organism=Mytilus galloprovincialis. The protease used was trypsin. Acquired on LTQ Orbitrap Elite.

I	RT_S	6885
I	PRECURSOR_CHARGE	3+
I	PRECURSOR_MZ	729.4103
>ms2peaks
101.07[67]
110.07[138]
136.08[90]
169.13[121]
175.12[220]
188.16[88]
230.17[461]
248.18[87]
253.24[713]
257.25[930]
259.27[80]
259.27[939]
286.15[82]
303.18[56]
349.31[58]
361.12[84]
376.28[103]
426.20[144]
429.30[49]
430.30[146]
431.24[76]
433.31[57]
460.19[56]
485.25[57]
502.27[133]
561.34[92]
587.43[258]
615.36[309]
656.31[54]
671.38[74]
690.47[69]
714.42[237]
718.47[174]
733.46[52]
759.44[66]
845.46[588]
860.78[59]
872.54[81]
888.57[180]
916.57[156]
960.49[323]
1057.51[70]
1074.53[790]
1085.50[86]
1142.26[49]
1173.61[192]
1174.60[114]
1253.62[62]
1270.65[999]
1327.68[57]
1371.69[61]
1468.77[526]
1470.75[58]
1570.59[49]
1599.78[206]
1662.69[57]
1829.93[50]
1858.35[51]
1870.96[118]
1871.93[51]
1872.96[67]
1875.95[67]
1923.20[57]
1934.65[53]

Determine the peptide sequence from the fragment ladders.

The neutral mass of the precursor (m/z 729.4103, 3+) is 2185.209 Da.

y ladder as read from the C-terminus, with water plus a proton (19.018) as the base:
y1 175.12: +156.10 = R
y2 303.18: +128.06 = Q
y3 431.24: +128.06 = Q
y4 502.27: +71.03 = A
y5 615.36: +113.09 = L/I
y6 714.42: +99.06 = V
y7 845.46: +131.04 = M
y8 960.49: +115.03 = D
y9 1074.53: +114.04 = N
y10 1173.61: +99.08 = V
y11 1270.65: +97.04 = P
y12 1371.69: +101.04 = T
y14 1599.78: +228.09 = tentatively M + P, or N + N, order unknown
From the final y ion to the full peptide (MH+): 586.44 = K(+229.16) with the terminal +229.16

The b ladder begins at 1.007 (a proton) and is read from the N-terminus:
b1 587.43: +586.42 = K(+229.16) with the terminal +229.16
b2 718.47: +131.04 = M
b4 916.57: +198.10 = tentatively P + T, order unknown

Between the cleavages of b 718.47 and y 1371.69, by the precursor mass: 97.06 = P

Result: [TMT6plex]-K[TMT6plex]MPTPVNDMVLAQQR, 2185.212 Da (calculated). The ladders do not distinguish L from I.

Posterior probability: 99%
Marked peaks:
175.12: y1
303.18: y2
431.24: y3
502.27: y4
615.36: y5
714.42: y6
845.46: y7
960.49: y8
1074.53: y9
1173.61: y10
1270.65: y11
1371.69: y12
1468.77: y13
1599.78: y14
587.43: b1
718.47: b2
916.57: b4
671.38: b8++
286.15: y2-NH3
485.25: y4-NH3
1057.51: y9-NH3
1253.62: y11-NH3
690.47: a2
888.57: a4
361.12: int NDM
426.20: int PVND
460.19: int VNDM
656.31: int PVNDMV
101.07: immonium Q
230.17: cleaved tag